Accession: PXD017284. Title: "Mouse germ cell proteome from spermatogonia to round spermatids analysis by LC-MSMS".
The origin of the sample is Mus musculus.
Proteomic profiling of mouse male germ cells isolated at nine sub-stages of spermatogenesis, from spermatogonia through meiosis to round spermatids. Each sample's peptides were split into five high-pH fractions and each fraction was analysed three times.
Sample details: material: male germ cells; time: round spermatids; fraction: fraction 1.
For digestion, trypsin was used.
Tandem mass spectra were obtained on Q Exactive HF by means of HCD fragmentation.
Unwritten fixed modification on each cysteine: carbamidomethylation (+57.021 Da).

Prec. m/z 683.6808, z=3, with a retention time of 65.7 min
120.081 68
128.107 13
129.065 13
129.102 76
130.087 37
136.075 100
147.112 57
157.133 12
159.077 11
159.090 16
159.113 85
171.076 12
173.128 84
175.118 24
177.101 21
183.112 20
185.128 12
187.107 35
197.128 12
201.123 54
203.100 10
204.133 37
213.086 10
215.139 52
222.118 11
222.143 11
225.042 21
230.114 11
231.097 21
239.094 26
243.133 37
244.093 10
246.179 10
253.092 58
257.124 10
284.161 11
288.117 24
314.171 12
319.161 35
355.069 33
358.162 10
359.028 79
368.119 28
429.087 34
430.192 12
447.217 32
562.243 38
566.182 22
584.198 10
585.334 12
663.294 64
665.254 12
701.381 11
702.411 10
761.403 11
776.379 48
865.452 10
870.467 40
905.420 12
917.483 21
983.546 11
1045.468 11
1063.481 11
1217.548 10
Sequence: VTTSLQALATGTELTDQN[+0.9840]GK - firm, 99%
Modified residues: deamidation on N18; Chemical formula: C85H145N23O35; Calculated monoisotopic mass: 2048.0273 Da; Mass error: -3.3 ppm; Intensity explained: 41%; Backbone bonds with an ion: 11 of 19; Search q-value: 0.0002; From protein: Serine/threonine-protein kinase VRK3 (Vrk3, Q8K3G5); Position in protein: 124-143; Organism: Mus musculus; Order not fixed by the main ion series: V1-T2, T3-A7, L8-T10, G11-T12
Peak annotations: y1-H2O at 129.102; y1-NH3 at 130.087; y1 at 147.112; a2 at 173.128; b2-H2O at 183.112; y2-NH3 at 187.107; b2 at 201.123; y2 at 204.133; int ATG at 230.114; b3-H2O at 284.161; int GTE at 288.117; y3 at 319.161; y4-NH3 at 430.192; y4 at 447.217; y5 at 562.243; y6 at 663.294; b7 at 701.381; y7 at 776.379; y8 at 905.420; y10-H2O at 1045.468; y10 at 1063.481; y12-H2O at 1217.548